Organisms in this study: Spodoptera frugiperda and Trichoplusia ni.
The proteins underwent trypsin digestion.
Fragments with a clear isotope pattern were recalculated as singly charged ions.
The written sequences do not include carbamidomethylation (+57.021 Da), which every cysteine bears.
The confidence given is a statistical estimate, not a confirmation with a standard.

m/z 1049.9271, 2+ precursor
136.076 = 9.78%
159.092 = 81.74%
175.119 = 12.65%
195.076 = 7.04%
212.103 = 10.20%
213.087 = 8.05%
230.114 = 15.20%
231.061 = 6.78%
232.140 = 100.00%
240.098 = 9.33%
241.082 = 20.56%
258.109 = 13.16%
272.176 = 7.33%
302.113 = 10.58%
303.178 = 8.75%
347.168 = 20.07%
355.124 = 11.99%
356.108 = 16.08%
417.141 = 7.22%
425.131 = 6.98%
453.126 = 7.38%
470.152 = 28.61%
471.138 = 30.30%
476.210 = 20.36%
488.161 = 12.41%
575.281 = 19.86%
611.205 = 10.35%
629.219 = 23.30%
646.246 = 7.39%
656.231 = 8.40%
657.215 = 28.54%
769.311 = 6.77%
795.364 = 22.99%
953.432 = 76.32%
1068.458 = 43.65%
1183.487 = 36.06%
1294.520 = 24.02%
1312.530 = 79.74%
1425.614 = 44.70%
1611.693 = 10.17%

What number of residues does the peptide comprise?
The peptide has 18 residues.

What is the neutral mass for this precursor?
2097.840 Da. Working: subtract the proton mass 1.00728 from the m/z, then multiply by 2.

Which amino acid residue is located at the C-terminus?
Arginine (R).

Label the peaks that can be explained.
- 175.12: y1 +R
- 232.14: y2 +G
- 347.17: y3 +D
- 476.21: y4 +E
- 575.28: y5 +V
- 795.36: y7 +GY
- 953.43: y9 +GT
- 1068.46: y10 +D
- 1183.49: y11 +D
- 1312.53: y12 +E
- 1425.61: y13 +I
- 1611.69: y14 +W
- 258.11: b2 +QE
- 488.16: b4 +DD
- 1294.52: y12-H2O
- 240.10: b2-H2O
- 241.08: b2-NH3
- 355.12: b3-H2O
- 356.11: b3-NH3
- 470.15: b4-H2O
- 471.14: b4-NH3
- 656.23: b5-H2O
- 657.22: b5-NH3
- 769.31: b6-H2O
- 230.11: a2
- 231.06: int(DD)
- 302.11: int(DW)
- 417.14: int(DDW)
- 136.08: imm. Y
- 159.09: imm. W

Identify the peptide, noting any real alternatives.
1) QEDDWIEDDGTGYVEDGR - 99%

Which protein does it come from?
DNA polymerase (LOC118262491, A0A9R0CUN2, Spodoptera frugiperda), residues 64 to 81; number of other genes with the same peptide: 2.

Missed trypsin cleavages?
The peptide contains none.

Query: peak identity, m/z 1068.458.
That peak, m/z 1068.458, is y10: the last 10 residues (DGTGYVEDGR), charge 1+.

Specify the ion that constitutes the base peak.
You are looking at y2 at m/z 232.140, which corresponds to the last 2 residues (GR), charge 1+.